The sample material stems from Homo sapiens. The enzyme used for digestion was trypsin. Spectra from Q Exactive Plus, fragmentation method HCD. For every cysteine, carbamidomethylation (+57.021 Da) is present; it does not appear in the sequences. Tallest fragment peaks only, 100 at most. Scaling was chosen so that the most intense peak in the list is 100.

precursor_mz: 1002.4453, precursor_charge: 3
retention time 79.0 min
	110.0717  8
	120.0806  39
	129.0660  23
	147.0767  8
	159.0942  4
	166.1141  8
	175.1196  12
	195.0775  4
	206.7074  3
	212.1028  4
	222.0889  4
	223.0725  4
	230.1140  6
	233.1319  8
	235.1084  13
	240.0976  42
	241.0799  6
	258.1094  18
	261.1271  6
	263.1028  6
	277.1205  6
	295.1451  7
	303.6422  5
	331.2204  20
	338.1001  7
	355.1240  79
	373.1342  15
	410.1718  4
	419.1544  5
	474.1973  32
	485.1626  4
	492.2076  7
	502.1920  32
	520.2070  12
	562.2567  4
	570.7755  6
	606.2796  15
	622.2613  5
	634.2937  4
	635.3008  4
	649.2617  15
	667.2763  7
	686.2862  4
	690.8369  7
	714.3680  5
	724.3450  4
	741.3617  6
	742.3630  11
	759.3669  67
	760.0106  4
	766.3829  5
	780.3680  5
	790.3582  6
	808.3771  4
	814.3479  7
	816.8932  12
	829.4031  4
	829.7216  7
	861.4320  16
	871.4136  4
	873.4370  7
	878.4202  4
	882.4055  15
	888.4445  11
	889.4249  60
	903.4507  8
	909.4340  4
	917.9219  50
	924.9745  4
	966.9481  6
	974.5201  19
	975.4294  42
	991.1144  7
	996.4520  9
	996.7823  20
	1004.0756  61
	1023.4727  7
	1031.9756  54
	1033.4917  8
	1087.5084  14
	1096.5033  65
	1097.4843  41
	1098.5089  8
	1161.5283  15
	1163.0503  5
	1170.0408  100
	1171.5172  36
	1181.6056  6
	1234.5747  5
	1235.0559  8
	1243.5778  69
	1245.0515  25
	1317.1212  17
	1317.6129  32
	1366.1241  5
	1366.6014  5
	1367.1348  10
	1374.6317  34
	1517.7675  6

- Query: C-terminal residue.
  Arginine, symbol R.

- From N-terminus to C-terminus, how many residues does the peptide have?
  24 residues long.

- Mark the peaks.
  175.1196 [y1 +R]; 331.2204 [y2 +R]; 166.1141 [y2²⁺]; 606.2796 [y4 +CD]; 303.6422 [y4²⁺]; 634.2937 [y10²⁺]; 690.8369 [y11²⁺ +L]; 759.3669 [y12²⁺ +H]; 816.8932 [y13²⁺ +D]; 882.4055 [y14²⁺ +M]; 917.9219 [y15²⁺ +A]; 975.4294 [y16²⁺ +D]; 1031.9756 [y17²⁺ +L]; 1096.5033 [y18²⁺ +E]; 1170.0408 [y19²⁺ +F]; 1243.5778 [y20²⁺ +F]; 1317.1212 [y21²⁺ +F]; 1374.6317 [y22²⁺ +D]; 258.1094 [b2 +EQ]; 373.1342 [b3 +D]; 520.2070 [b4 +F]; 667.2763 [b5 +F]; 814.3479 [b6 +F]; 1171.5172 [b9 +ELD]; 808.3771 [y13-NH3²⁺]; 1023.4727 [y17-NH3²⁺]; 1087.5084 [y18-H2O²⁺]; 1161.5283 [y19-NH3²⁺]; 1234.5747 [y20-H2O²⁺]; 1235.0559 [y20-NH3²⁺]; 1366.1241 [y22-NH3²⁺]; 240.0976 [b2-H2O]; 241.0799 [b2-NH3]; 355.1240 [b3-H2O]; 502.1920 [b4-H2O]; 649.2617 [b5-H2O]; 1098.5089 [b18-H2O²⁺]; 230.1140 [a2]; 492.2076 [a4]; 996.4520 [precursor-H2O³⁺]; 996.7823 [precursor-NH3³⁺]; 235.1084 [SF internal]; 263.1028 [DF internal]; 277.1205 [FE internal]; 295.1451 [FF internal]; 410.1718 [DFF internal]; 110.0717 [imm H]; 120.0806 [imm F]; 1317.6129 [y21²⁺ M+1]

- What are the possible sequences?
  - EQDFFFELDAMDHLQSFIADCDRR	99%

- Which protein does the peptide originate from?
  Putative RNA-binding protein Luc7-like 2 (LUC7L2, Q9Y383), residues 77 to 100.

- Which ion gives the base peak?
  m/z 1170.0408 corresponds to y19²⁺, i.e. the last 19 residues (FELDAMDHLQSFIADCDRR), charge 2+.